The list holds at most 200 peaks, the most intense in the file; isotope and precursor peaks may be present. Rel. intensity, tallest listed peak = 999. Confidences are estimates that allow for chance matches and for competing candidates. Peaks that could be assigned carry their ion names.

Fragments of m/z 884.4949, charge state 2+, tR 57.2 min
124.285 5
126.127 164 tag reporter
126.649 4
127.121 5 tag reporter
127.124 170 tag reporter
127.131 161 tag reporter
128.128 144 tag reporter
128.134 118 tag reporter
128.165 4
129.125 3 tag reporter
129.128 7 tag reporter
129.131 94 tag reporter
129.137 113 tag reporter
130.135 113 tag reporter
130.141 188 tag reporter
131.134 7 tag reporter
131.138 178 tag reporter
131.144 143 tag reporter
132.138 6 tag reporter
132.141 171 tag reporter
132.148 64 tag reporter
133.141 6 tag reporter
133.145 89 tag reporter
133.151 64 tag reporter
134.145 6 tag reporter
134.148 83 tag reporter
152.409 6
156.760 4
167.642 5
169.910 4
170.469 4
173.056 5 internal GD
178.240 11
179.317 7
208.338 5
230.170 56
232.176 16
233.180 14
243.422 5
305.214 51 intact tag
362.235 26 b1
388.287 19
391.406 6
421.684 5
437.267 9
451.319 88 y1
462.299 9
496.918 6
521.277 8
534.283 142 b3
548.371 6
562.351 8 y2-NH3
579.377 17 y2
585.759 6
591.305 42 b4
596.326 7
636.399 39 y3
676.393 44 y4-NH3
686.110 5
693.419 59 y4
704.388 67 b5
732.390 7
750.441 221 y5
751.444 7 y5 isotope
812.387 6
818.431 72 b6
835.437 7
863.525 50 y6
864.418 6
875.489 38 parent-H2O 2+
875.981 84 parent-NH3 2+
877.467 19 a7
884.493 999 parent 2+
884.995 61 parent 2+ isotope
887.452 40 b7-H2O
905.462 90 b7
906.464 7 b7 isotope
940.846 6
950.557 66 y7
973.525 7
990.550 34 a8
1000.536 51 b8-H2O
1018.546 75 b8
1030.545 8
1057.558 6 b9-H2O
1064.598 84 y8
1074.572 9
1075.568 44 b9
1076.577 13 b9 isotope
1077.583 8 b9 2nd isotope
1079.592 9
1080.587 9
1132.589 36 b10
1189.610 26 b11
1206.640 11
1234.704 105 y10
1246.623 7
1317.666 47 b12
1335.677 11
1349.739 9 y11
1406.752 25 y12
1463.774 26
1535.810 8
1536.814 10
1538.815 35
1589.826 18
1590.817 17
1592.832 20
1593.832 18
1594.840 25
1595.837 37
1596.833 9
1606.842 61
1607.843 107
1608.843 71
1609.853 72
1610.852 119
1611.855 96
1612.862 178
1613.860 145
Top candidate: [+304.2071]-GGDGINSIGGGQK[+304.2071]
Confidence: 0.99
Not ruled out: none
Chemical formula: C62[13C]14H128N18[15N]4O25; Calculated mass: 1766.9772 Da; Precursor error: -1.1 ppm; Bonds covered: 12 of 12; Stretches of unproven order: none

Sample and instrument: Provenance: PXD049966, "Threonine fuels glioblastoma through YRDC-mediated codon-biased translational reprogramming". The sample comes from Homo sapiens. Enzyme: trypsin. Acquired on Orbitrap Fusion Lumos with HCD.